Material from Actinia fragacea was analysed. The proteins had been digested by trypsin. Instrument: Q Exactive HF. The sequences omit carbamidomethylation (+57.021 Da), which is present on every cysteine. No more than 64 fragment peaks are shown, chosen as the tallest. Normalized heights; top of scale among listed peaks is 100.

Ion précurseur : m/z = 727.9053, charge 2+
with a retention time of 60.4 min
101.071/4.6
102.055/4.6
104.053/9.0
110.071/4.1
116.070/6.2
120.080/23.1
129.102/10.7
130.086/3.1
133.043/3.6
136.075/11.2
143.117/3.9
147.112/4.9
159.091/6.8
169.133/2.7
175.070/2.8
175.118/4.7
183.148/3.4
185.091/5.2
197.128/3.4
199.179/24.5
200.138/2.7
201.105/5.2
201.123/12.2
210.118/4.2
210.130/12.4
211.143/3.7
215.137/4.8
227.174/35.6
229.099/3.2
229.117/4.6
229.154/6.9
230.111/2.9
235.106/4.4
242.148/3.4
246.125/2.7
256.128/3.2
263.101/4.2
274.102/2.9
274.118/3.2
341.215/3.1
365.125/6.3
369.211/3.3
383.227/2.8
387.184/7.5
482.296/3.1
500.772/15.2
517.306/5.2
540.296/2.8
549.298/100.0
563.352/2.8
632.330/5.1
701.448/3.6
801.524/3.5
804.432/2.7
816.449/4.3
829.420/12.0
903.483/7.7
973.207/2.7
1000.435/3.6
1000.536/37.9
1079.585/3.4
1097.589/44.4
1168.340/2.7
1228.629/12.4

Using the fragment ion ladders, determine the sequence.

Precursor m/z = 727.9053, charge = 2+, neutral mass = 1453.796 Da.

In the y series, reading runs from the C-terminus and begins at water plus a proton (19.018):
y1 175.118: +156.100 = R
y(n) 517.306: +342.188 = possibly R + W (order not shown)
y(n) 632.330: +115.024 = D
y(n) 816.449: +184.119 = possibly A + L/I (order not shown)
y(n) 903.483: +87.034 = S
y(n) 1000.536: +97.053 = P
y(n) 1097.589: +97.053 = P
y(n) 1228.629: +131.040 = M
Remaining mass between the last y ion and MH+: 226.17 = a mass that would fit L/I + L/I

That gives <226.17>MPPS<184.119>D<342.188>R; these steps do not settle the rest.

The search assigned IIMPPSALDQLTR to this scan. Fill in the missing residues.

II weighs 226.168, for the gap of 226.17.
AL weighs 184.121, for the gap of 184.119.
QLT weighs 342.190, for the gap of 342.188.
Whole peptide: calculated 1453.796 Da, measured 1453.796.

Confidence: 99%
Annotation:
| m/z | ion |
|---|---|
| 101.071 | immonium Q |
| 104.053 | immonium M |
| 175.118 | y(1) |
| 185.091 | int PS |
| 197.128 | int LT-H2O |
| 199.179 | a(2) |
| 201.105 | int MP-CO |
| 201.123 | int LD-CO |
| 215.137 | int LT |
| 227.174 | b(2) |
| 229.099 | int MP |
| 229.117 | int LD |
| 242.148 | int QL |
| 256.128 | int PSA |
| 369.211 | int PSAL |
| 387.184 | int SALD |
| 500.772 | y(9)^2+ |
| 517.306 | y(4) |
| 540.296 | y(10)-H2O^2+ |
| 549.298 | y(10)^2+ |
| 632.330 | y(5) |
| 816.449 | y(7) |
| 903.483 | y(8) |
| 1000.536 | y(9) |
| 1079.585 | y(10)-H2O |
| 1097.589 | y(10) |
| 1228.629 | y(11) |